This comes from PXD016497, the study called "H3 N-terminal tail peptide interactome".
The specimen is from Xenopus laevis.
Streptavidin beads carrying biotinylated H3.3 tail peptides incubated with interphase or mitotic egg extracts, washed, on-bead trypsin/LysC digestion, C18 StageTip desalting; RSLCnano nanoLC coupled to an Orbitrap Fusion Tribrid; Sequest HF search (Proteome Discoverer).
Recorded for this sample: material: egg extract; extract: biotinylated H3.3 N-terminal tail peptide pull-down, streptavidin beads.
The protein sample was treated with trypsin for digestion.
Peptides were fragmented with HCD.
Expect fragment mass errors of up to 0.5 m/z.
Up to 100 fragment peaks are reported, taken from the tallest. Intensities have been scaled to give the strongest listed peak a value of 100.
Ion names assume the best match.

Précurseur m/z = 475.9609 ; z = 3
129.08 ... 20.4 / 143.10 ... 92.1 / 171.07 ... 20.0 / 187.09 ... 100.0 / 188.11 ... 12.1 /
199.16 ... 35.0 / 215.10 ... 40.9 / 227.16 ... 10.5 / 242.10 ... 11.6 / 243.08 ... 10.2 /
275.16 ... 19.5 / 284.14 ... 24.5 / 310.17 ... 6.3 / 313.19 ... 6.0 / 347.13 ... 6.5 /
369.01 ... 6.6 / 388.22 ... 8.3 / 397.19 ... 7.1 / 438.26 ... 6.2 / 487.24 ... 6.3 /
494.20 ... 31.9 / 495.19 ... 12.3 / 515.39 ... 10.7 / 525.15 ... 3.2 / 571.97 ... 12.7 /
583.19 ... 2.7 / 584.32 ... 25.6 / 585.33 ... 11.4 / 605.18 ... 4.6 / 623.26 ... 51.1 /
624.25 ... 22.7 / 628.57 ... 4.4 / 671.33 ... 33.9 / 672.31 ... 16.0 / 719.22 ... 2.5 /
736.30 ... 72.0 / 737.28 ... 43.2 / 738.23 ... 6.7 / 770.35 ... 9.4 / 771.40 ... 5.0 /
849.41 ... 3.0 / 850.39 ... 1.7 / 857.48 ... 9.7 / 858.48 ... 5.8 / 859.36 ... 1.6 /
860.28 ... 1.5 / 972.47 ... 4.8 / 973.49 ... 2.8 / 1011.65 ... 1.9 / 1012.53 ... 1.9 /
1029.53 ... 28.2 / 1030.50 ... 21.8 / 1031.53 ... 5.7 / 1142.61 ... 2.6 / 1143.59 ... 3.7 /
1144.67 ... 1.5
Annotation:
275.16 y2 +KK
388.22 y3 +I
584.32 y5 +PV
671.33 y6 +S
770.35 y7 +V
857.48 y8 +S
972.47 y9 +D
1029.53 y10 +G
515.39 y10 2+
1142.61 y11 +L
571.97 y11 2+
628.57 y12 2+ +I
171.07 b2 +GI
284.14 b3 +I
397.19 b4 +L
199.16 b4 2+
129.08 y1-H2O
143.10 a2
585.33 y5 isotope
672.31 y6 isotope
771.40 y7 isotope
858.48 y8 isotope
973.49 y9 isotope
1030.50 y10 isotope
Possible identities:
1. GIILGDSVSPVIKK - 99%
PTMs: none | Error: +0.4 ppm | Bonds covered: 10 of 13 | Measured neutral mass: 1424.861 Da | Residues the ladder does not order: G1-I2, P10-V11